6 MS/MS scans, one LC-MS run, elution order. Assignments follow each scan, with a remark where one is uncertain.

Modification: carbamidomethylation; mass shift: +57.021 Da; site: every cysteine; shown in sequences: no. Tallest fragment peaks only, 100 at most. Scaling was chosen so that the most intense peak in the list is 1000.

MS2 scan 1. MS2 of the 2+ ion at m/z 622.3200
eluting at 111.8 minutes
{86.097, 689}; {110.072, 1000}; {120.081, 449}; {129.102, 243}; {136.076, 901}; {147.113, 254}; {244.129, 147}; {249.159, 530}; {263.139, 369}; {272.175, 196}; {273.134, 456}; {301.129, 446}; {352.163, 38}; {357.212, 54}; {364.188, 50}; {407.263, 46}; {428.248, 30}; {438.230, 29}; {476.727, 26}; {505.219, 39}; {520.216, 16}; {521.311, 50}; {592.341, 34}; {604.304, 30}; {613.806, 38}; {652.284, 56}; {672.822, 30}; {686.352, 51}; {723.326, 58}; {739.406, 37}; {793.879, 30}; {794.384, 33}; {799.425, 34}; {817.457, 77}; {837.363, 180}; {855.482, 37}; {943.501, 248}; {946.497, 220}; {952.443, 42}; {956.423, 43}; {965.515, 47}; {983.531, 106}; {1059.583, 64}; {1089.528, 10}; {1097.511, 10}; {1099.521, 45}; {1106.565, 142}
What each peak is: y1 +K (147.113) | y3 +FL (407.263) | y4 +N (521.311) | y5 +A (592.341) | y6 +F (739.406) | y8 +GF (943.501) | y9 +Y (1106.565) | b2 +HY (301.129) | b4 +GF (505.219) | b5 +F (652.284) | b6 +A (723.326) | b7 +N (837.363) | b9 +FL (1097.511) | y1-H2O (129.102) | y9-NH3 (1089.528) | a2 (273.134) | precursor-NH3^2+ (613.806) | internal GFF (352.163) | Imm-L/I (86.097) | Imm-H (110.072) | Imm-F (120.081) | Imm-Y (136.076)
What it could be:
- HYGFFANFLK (confidence 99%)

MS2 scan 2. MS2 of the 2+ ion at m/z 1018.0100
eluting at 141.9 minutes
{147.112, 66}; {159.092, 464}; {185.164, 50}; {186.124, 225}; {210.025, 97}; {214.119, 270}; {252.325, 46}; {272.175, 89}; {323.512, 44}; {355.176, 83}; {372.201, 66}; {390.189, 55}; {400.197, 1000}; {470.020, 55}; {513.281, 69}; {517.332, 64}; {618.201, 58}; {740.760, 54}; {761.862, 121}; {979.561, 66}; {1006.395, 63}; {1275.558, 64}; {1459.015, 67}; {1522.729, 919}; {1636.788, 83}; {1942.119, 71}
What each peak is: y1 +K (147.112) | y5 (517.332) | y14 (1522.729) | y14^2+ (761.862) | b2 +NV (214.119) | b3 +W (400.197) | b4 +I (513.281) | a2 (186.124) | a3 (372.201) | Imm-W (159.092)
What it could be:
- NVWIPDSEDGYIEGVITK (confidence 90%)

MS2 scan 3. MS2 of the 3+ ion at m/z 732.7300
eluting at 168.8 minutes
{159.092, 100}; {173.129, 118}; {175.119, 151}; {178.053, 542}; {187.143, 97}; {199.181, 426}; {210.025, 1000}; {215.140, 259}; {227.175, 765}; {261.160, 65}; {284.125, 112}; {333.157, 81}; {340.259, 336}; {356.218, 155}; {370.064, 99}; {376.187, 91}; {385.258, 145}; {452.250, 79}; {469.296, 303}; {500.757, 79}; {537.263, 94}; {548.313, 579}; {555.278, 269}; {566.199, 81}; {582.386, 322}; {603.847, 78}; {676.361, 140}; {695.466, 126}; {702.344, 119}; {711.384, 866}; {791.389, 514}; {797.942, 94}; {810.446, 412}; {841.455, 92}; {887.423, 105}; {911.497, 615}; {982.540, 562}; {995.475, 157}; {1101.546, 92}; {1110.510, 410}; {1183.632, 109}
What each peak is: y1 +R (175.119) | y3 +PI (385.258) | y4 +Y (548.313) | y5 +Y (711.384) | y6 +V (810.446) | y7 +T (911.497) | y8 +A (982.540) | b2 +IT (215.140) | b11 (1101.546) | y15-NH3^2+ (841.455) | a2 (187.143) | internal PAD (284.125) | internal FGQ (333.157) | internal PADATV (555.278)
What it could be:
- ITPADATVFGQLATVYYPIR (confidence 90%)

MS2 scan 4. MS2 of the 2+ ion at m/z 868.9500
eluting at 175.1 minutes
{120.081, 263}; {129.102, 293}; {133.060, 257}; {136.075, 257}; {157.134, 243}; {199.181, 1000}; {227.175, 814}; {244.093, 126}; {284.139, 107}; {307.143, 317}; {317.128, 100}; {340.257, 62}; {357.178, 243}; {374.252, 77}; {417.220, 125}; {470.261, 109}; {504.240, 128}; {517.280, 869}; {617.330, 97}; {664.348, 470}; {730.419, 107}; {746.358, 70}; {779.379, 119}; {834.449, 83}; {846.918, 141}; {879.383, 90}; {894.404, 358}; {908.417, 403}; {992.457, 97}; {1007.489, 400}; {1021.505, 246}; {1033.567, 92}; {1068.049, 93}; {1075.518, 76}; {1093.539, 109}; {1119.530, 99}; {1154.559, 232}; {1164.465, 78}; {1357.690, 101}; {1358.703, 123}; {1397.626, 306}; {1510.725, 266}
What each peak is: y2 +CK (307.143) | y4 +PL (517.280) | y5 +F (664.348) | y6 +D (779.379) | y7 +D (894.404) | y8 +L (1007.489) | y8^2+ (504.240) | y9 +F (1154.559) | y11 +DQ (1397.626) | y12 +I (1510.725) | b2 +II (227.175) | b3 +I (340.257) | b6 +DQF (730.419) | y1-H2O (129.102) | a2 (199.181) | internal DQ (244.093) | internal IDQ (357.178) | internal IIDQ (470.261) | Imm-F (120.081)
What it could be:
- IIIDQFLDDFPLCK (confidence 99%)

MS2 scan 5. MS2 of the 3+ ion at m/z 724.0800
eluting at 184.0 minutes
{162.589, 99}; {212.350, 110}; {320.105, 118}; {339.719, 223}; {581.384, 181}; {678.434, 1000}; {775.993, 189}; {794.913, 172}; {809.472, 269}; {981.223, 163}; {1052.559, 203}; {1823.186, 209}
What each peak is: y5 (581.384) | y6 +P (678.434) | y6^2+ (339.719) | y7 +M (809.472) | b11 (1052.559)
What it could be:
- AGLVELPDLGSPLVMPPVLPR (confidence 60%)
- none of these (confidence 40%)

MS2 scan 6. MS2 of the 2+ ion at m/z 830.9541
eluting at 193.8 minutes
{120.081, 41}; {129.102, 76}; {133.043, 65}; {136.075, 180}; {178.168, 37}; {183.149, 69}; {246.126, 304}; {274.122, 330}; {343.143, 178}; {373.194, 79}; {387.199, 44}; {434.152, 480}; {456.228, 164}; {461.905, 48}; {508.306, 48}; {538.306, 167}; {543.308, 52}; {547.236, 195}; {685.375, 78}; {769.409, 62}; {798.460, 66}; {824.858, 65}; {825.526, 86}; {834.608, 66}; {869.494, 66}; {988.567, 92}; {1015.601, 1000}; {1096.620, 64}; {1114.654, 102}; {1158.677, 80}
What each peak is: y9 (1015.601) | y9^2+ (508.306) | b2 +CL (274.122) | b3 +C (434.152) | b4 +L (547.236) | y1-H2O (129.102) | a1 (133.043) | a2 (246.126) | internal PPIMV (538.306) | internal PPIMVF (685.375) | Imm-F (120.081)
What it could be:
- CLCLVPPIMVFLAK (confidence 90%)

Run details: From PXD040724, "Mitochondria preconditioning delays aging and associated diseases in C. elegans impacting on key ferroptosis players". Taxonomy: Caenorhabditis elegans. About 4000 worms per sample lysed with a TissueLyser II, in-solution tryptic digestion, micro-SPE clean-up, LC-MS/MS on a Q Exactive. Conditions of this sample: material: whole worms; extract: tryptic digest of worm lysate. Proteins were proteolysed with trypsin. For these measurements the instrument was Q Exactive.